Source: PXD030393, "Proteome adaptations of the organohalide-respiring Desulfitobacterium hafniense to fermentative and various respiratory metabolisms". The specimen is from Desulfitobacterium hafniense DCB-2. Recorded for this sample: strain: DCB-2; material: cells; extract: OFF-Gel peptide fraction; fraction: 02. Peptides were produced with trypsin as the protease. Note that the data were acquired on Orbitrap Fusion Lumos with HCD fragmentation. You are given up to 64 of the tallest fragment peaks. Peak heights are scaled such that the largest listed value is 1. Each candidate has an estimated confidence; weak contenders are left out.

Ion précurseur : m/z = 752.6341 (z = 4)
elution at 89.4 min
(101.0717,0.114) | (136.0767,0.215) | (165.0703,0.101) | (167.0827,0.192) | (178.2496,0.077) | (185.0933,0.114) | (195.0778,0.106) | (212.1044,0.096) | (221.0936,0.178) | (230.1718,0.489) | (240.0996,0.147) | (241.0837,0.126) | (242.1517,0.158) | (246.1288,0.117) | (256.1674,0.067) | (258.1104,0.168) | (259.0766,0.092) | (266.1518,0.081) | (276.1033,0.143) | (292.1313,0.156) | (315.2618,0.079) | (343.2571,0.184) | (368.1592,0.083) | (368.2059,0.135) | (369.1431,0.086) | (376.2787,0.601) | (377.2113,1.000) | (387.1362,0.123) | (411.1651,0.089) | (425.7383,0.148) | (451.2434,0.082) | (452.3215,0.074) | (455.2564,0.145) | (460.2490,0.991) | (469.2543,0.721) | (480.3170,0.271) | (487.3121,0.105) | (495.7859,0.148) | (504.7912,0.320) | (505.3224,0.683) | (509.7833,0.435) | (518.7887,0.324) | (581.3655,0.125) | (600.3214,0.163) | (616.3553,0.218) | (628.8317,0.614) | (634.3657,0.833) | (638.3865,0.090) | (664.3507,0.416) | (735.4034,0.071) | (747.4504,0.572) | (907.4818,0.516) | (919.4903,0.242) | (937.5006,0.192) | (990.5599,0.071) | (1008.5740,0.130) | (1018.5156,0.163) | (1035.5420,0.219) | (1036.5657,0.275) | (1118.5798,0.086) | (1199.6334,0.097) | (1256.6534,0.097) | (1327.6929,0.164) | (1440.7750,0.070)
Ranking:
#1 [TMT6plex]-LHTGDPSVYGAIQEQM[Oxidation]QC[Carbamidomethyl]LEEK[TMT6plex] [99%]
Mods: a TMT 6/10/11-plex tag on the N-terminus, oxidation on M16, carbamidomethylation on C18 and a TMT 6/10/11-plex tag on K22
Elemental formula: C123[13C]8H209N31[15N]2O43S2
Calculated monoisotopic mass: 3006.4833 Da
Intensity explained: 87%
Taxon: Desulfitobacterium hafniense
Stretches of unproven order: Q13-M16
Ions assigned:
m/z 377.2113: b5^2+
m/z 460.2490: b7-H2O^2+
m/z 634.3657: y3
m/z 469.2543: b7^2+
m/z 505.3224: y2
m/z 628.8317: b10^2+
m/z 376.2787: y1
m/z 747.4504: y4
m/z 907.4818: y5
m/z 230.1718: tag ion
m/z 509.7833: b8-H2O^2+
m/z 664.3507: b11^2+
m/z 518.7887: b8^2+
m/z 1036.5657: b8
m/z 480.3170: b2
m/z 919.4903: b7-H2O
m/z 1035.5420: y6
m/z 616.3553: y3-H2O
m/z 136.0767: imm. Y
m/z 937.5006: b7
m/z 167.0827: int PS-H2O
m/z 343.2571: b1
m/z 221.0936: int YG
m/z 258.1104: int QE
m/z 1327.6929: b11
m/z 600.3214: b9^2+
m/z 1018.5156: y6-NH3
m/z 242.1517: int IQ
m/z 292.1313: int YGA
m/z 425.7383: b6^2+
m/z 240.0996: int QE-H2O
m/z 276.1033: int QM[Oxidation]
m/z 368.2059: b5-H2O^2+
m/z 1008.5740: a8
m/z 581.3655: b3
m/z 101.0717: imm. Q
m/z 185.0933: int PS
m/z 487.3121: y2-H2O
m/z 1256.6534: b10
m/z 1199.6334: b9
m/z 638.3865: b4
m/z 411.1651: int HTGD
m/z 1118.5798: y7-CH4SO
m/z 315.2618: a1
m/z 452.3215: a2
m/z 735.4034: b5-H2O
m/z 1440.7750: b12